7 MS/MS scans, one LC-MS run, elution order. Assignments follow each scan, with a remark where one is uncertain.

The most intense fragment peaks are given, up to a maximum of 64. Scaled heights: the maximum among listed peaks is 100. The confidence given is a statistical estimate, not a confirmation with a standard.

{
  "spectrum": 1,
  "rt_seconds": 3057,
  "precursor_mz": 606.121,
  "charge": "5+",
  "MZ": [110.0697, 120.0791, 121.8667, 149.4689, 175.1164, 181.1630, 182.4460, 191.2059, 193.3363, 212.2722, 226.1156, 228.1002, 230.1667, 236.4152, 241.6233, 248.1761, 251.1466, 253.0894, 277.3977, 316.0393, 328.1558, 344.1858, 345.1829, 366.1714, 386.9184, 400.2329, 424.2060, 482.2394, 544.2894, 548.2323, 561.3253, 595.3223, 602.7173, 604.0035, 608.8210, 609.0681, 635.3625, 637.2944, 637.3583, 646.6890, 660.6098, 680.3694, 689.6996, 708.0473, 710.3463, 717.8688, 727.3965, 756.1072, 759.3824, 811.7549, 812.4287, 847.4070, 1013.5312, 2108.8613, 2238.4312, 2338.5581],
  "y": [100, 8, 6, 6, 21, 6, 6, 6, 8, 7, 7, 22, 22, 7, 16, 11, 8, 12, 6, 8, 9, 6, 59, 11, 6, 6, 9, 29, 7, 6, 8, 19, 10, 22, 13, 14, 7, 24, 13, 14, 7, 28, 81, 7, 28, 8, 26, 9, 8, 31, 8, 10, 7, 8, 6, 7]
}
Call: (tmt)-YEDIK(tmt)SK(tmt)EEQELHDIHS(-h2o)TR (45%); else (tmt)-YEDIK(tmt)SK(tmt)EEQELHDIHST(-h2o)R (45%)
The peaks do not settle the modification site.
Protein's organism: Mus musculus
Fragment matches (first sequence): 110.0697 immonium H, 689.6996 b11³⁺, 345.1829 y3, 482.2394 y4, 710.3463 y6, 727.3965 b12³⁺, 637.2944 b3, 604.0035 b9³⁺, 230.1667 tag ion, 175.1164 y1, 595.3223 y5, 241.6233 y4²⁺, 646.6890 b10³⁺, 253.0894 internal HD, 366.1714 internal LHD, 602.7173 precursor-NH3⁵⁺, 847.4070 y7, 424.2060 y7²⁺, 328.1558 y3-NH3, 251.1466 internal LH

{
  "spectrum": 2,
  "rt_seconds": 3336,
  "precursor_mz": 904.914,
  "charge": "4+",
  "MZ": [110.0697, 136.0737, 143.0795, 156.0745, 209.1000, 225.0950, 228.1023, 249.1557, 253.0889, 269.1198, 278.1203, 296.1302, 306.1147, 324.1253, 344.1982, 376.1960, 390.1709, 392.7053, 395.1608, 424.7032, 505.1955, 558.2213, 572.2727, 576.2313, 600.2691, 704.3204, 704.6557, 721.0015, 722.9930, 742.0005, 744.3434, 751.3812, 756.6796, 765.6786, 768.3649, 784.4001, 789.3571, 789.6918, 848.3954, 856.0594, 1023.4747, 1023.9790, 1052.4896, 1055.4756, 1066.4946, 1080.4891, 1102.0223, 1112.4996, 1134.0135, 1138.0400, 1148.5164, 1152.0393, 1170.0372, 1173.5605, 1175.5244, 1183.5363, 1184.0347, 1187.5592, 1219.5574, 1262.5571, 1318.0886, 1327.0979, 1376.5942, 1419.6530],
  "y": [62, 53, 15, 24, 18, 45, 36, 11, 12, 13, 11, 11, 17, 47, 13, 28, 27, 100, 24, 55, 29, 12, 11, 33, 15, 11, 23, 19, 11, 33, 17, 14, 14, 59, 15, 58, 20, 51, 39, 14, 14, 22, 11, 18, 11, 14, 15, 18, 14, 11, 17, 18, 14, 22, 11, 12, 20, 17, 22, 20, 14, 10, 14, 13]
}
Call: (tmt)-RAEM(ox)N(deam)GLAAQGRYEGSGDGGAAAQSLYIAN(deam)HAY (90%)
Protein's organism: Mus musculus
Fragment matches: 110.0697 immonium H, 765.6786 b21³⁺, 784.4001 b5-CH4SO, 424.7032 b5²⁺, 136.0737 immonium Y, 789.6918 b22³⁺ iso1, 324.1253 internal AN(deam)H, 848.3954 b5, 742.0005 b20³⁺, 576.2313 y5, 505.1955 y4, 390.1709 y3, 395.1608 internal AN(deam)HA, 1184.0347 b22²⁺ iso1, 789.3571 b22³⁺, 1112.4996 b20²⁺, 1055.4756 b18²⁺, 751.3812 b12²⁺, 1318.0886 b25-NH3²⁺, 1183.5363 b22²⁺, 572.2727 b9-NH3²⁺, 1052.4896 y9, 722.9930 b19³⁺

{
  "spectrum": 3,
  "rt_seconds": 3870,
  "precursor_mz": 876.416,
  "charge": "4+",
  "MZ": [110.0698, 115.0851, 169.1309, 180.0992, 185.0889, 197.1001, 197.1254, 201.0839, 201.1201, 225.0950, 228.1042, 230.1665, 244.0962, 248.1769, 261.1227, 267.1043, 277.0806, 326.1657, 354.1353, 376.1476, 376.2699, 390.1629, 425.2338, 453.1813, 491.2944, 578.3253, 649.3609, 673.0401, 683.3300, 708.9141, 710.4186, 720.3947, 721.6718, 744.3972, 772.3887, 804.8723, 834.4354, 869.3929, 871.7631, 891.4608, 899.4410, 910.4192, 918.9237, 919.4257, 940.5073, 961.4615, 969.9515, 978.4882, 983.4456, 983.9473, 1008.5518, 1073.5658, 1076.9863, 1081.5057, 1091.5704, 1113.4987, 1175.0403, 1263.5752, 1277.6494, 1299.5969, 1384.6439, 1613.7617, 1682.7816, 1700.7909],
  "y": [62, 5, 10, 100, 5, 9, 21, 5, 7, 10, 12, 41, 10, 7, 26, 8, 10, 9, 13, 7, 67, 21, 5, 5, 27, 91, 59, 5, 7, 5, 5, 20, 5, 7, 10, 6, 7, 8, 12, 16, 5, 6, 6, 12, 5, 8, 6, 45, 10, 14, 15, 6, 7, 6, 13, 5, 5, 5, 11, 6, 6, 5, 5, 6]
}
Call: LM(ox)EVEQDQRITAEEAISHEWISGNAASDK(tmt) (90%)
Protein's organism: Mus musculus
Fragment matches: 578.3253 y3, 376.2699 y1, 110.0698 immonium H, 649.3609 y4, 978.4882 y8, 230.1665 tag ion, 491.2944 y2, 261.1227 b2, 390.1629 b3, 197.1254 b2-CH4SO, 720.3947 y5, 891.4608 y7, 1091.5704 y9, 354.1353 internal SHE, 1277.6494 y10, 225.0950 internal SH, 277.0806 internal M(ox)E, 326.1657 b3-CH4SO, 197.1001 internal SH-CO, 961.4615 y8-NH3, 267.1043 internal HE, 201.1201 internal IS, 376.1476 internal M(ox)EV, 834.4354 y6, 1081.5057 y27³⁺, 1073.5658 y9-H2O, 1613.7617 y13-NH3, 453.1813 internal HEW, 201.0839 internal AE, 899.4410 y15-NH3²⁺, 425.2338 b4-CH4SO, 1113.4987 b19²⁺

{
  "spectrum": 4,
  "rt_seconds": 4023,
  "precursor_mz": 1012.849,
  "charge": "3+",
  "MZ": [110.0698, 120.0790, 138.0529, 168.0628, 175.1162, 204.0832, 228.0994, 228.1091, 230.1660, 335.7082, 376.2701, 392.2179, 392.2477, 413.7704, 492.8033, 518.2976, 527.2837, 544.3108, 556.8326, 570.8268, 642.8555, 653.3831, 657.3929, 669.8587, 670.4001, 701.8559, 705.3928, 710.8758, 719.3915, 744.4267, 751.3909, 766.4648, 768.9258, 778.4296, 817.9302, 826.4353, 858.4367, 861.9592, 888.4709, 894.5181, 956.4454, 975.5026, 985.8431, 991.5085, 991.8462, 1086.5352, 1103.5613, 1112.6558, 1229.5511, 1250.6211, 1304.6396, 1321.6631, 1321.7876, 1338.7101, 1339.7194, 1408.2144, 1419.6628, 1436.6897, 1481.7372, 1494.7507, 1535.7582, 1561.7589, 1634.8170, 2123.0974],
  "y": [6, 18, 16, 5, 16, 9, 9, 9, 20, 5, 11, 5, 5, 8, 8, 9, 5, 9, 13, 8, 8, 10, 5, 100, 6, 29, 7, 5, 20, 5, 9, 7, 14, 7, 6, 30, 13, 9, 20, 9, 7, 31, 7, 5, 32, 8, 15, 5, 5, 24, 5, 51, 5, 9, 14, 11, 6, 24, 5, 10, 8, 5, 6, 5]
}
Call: (tmt)-GLNRIQTQM(ox)DVVN(deam)AFQSGSSIQGALR (90%)
Protein's organism: Mus musculus
Fragment matches: 1321.6631 y13, 975.5026 y10, 701.8559 b10²⁺, 1250.6211 y12, 1436.6897 y14, 888.4709 y9, 230.1660 tag ion, 120.0790 immonium F, 175.1162 y1, 1103.5613 y11, 1339.7194 b10-CH4SO iso1, 858.4367 b13²⁺, 653.3831 b4-NH3, 751.3909 b11²⁺, 894.5181 b6-NH3, 1338.7101 b10-CH4SO, 544.3108 y5, 1535.7582 y15, 1086.5352 y11-NH3, 570.8268 b8²⁺, 766.4648 b5-NH3, 1419.6628 y14-NH3, 1634.8170 y16, 991.5085 precursor-CH4SO³⁺, 335.7082 b4²⁺, 744.4267 y7, 392.2477 b5²⁺, 1304.6396 y13-NH3, 527.2837 y5-NH3, 657.3929 y6

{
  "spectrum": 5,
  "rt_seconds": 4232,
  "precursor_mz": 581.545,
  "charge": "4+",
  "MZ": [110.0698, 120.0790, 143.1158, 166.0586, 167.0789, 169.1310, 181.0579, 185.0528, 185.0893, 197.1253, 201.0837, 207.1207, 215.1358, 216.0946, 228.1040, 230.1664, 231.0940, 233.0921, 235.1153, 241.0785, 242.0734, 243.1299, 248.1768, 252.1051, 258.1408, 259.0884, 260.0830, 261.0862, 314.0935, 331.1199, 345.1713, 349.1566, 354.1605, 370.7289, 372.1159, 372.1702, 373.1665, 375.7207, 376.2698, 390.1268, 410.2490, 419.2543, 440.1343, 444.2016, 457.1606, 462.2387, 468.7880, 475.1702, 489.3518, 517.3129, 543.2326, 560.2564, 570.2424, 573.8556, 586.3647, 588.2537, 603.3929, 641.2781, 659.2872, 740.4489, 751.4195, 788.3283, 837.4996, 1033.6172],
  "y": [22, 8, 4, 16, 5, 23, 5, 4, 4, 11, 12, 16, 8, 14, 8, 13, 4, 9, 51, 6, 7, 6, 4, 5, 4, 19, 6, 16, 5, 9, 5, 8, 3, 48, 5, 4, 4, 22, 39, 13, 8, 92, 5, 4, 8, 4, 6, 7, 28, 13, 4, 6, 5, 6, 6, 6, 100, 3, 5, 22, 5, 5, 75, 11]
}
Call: SQDSGIAEMEELPVPHNIK(tmt) (99%)
Protein's organism: Mus musculus
Fragment matches: 603.3929 y3, 419.2543 y5²⁺, 837.4996 y5, 235.1153 internal PH, 370.7289 y4²⁺, 376.2698 y1, 489.3518 y2, 169.1310 internal PV-CO, 110.0698 immonium H, 740.4489 y4, 259.0884 internal EE, 261.0862 internal EM, 207.1207 internal PH-CO, 216.0946 b2, 390.1268 internal EME, 230.1664 tag ion, 517.3129 y7²⁺, 201.0837 internal AE, 197.1253 internal PV, 1033.6172 y7, 233.0921 internal EM-CO, 331.1199 b3, 349.1566 internal PHN, 215.1358 internal EL-CO, 457.1606 b5-H2O, 475.1702 b5, 242.0734 internal DSG-H2O, 243.1299 internal EL, 560.2564 a6, 588.2537 b6, 241.0785 internal EE-H2O, 468.7880 y6²⁺, 586.3647 y3-NH3, 573.8556 y8²⁺, 260.0830 internal DSG, 314.0935 b3-NH3, 570.2424 b6-H2O, 372.1159 internal EME-H2O, 252.1051 internal HN, 788.3283 b8, 659.2872 b7, 231.0940 internal EE-CO, 372.1702 internal EEL, 373.1665 internal DSGI, 258.1408 internal SGI, 462.2387 internal PHNI, 641.2781 b7-H2O, 354.1605 internal EEL-H2O

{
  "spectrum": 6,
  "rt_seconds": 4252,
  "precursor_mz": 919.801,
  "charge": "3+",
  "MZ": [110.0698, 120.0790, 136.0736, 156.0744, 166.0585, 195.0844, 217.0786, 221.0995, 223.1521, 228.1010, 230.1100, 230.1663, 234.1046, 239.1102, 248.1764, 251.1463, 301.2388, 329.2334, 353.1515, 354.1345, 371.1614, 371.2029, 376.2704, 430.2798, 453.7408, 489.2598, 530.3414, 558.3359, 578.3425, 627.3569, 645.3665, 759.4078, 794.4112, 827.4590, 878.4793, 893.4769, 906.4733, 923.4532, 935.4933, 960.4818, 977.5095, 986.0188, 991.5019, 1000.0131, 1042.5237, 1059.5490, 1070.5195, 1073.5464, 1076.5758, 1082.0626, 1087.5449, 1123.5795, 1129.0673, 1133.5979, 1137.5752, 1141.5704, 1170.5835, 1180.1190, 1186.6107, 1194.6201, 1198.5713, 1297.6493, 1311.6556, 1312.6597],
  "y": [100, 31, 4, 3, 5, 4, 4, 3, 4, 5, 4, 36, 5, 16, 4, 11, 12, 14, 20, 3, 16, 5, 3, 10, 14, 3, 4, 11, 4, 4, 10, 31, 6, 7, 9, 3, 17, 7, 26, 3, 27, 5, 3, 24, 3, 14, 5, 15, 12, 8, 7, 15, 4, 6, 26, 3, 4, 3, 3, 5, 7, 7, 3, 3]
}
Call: (tmt)-VTQSNFAVGYK(tmt)TDEFQLHTN (99%)
Protein's organism: Mus musculus; Cleavage: one end was not made by the enzyme
Fragment matches: 110.0698 immonium H, 230.1663 tag ion, 759.4078 b5, 120.0790 immonium F, 977.5095 b7, 1137.5752 b16²⁺, 935.4933 b13²⁺, 1000.0131 b14²⁺, 353.1515 y3-H2O, 906.4733 b6, 239.1102 internal HT, 371.1614 y3, 1073.5464 b15²⁺, 329.2334 b1, 1059.5490 b8-NH3, 1076.5758 b8, 301.2388 a1, 251.1463 internal LH, 558.3359 b3, 430.2798 b2, 645.3665 b4, 878.4793 a6, 827.4590 b11²⁺, 1133.5979 b9, 234.1046 y2, 223.1521 internal LH-CO, 1129.0673 b16-NH3²⁺, 217.0786 y2-NH3, 136.0736 immonium Y, 627.3569 b4-H2O, 230.1100 internal TQ, 578.3425 internal GYK(tmt), 530.3414 a3, 221.0995 internal HT-H2O, 991.5019 b14-NH3²⁺, 354.1345 y3-NH3, 960.4818 b7-NH3

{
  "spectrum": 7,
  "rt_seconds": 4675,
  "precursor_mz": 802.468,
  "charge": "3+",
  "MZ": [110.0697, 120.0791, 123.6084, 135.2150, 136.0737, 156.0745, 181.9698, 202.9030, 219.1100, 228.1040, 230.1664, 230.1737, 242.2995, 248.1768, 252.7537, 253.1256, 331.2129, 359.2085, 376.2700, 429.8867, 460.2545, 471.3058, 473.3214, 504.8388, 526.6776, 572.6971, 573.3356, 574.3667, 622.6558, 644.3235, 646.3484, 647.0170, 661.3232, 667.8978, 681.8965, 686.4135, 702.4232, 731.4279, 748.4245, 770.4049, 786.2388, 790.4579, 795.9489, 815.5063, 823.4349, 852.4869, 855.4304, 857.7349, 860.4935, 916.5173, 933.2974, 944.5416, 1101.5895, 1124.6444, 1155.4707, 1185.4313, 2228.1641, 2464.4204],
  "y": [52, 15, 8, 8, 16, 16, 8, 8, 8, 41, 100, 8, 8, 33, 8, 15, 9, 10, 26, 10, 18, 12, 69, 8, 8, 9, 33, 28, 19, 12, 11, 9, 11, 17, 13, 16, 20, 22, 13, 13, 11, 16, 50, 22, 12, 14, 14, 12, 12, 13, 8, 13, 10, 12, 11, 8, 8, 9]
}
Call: (tmt)-ETLIN(deam)K(tmt)GFVEIQTPK(tmt) (90%)
Protein's organism: Mus musculus
Fragment matches: 230.1664 tag ion, 473.3214 y2, 795.9489 b10²⁺, 573.3356 b3, 574.3667 y3, 376.2700 y1, 731.4279 b9²⁺, 815.5063 y5, 702.4232 y4, 460.2545 b2, 686.4135 b4, 120.0791 immonium F, 852.4869 b11²⁺, 944.5416 y6, 681.8965 b8²⁺, 916.5173 b12²⁺, 860.4935 y11²⁺, 359.2085 b1, 331.2129 a1

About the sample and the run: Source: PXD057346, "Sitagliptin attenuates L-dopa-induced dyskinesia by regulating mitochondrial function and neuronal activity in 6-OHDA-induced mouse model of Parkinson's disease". The sample was prepared from Mus musculus. Recorded for this sample: run type: fraction series; material: striatum; mixed conditions: vehicle + L-dopa and sitagliptin + L-dopa; fraction: fraction 05. Digestion protease: trypsin. Acquired on Orbitrap Exploris 240 with HCD.